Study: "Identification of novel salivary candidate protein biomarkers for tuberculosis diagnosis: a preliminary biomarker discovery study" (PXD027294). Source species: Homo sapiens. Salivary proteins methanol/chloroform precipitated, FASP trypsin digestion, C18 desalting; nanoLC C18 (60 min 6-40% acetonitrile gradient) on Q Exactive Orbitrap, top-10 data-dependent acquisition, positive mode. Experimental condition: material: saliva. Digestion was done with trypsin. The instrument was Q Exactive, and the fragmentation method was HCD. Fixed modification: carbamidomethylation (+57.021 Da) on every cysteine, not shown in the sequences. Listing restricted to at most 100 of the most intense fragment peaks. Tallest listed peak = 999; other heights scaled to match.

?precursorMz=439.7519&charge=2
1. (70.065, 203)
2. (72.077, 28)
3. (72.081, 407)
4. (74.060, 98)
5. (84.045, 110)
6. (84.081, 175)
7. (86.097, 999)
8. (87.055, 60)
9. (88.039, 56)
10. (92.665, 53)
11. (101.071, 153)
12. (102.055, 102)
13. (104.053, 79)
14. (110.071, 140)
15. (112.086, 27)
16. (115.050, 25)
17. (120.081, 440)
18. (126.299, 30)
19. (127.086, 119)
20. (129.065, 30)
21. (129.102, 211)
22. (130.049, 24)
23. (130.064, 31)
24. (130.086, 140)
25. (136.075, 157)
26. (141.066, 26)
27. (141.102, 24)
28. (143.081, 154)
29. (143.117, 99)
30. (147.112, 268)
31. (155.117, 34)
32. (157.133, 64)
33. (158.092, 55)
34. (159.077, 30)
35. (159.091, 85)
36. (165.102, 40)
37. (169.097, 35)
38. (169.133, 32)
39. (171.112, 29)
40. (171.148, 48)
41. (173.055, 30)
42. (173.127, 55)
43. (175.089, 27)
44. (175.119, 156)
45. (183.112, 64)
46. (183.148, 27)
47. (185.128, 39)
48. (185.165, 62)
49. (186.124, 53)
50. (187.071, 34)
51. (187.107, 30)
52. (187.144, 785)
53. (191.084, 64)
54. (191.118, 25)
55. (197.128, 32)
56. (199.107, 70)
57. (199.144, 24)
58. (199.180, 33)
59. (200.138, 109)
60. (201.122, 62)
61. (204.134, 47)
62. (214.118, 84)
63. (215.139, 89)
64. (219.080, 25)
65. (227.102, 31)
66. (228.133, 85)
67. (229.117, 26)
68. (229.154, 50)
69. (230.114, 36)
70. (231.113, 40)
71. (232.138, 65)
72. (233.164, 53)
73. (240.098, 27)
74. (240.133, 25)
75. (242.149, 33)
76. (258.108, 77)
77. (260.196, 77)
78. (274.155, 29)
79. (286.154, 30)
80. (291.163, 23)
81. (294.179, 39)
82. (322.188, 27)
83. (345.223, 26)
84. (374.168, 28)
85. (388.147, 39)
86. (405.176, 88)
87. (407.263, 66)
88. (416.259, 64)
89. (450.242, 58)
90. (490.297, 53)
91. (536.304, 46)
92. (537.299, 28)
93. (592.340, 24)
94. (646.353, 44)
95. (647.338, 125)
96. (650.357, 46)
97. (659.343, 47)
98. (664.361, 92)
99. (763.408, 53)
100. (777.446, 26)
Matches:
1. TLQEFLK (good)
Mods: none; Error: -1.9 ppm; Share of listed intensity explained: 48%; Bonds covered: 6 of 6; Protein's organism: Homo sapiens; Observed mass: 877.489 Da; Order taken from the database: none
Identified fragments: y1+ = 147.112, y2+ = 260.196, y3+ = 407.263, y4+ = 536.304, y5+ = 664.361, y6+ = 777.446, b2+ = 215.139, y1-H2O+ = 129.102, y1-NH3+ = 130.086, y5-H2O+ = 646.353, y5-NH3+ = 647.338, b2-H2O+ = 197.128, a1+ = 74.060, a2+ = 187.144, int QEF = 405.176, immonium E-H2O = 84.045, immonium K-NH3 = 84.081, immonium L/I = 86.097, immonium Q = 101.071, immonium E = 102.055, immonium F = 120.081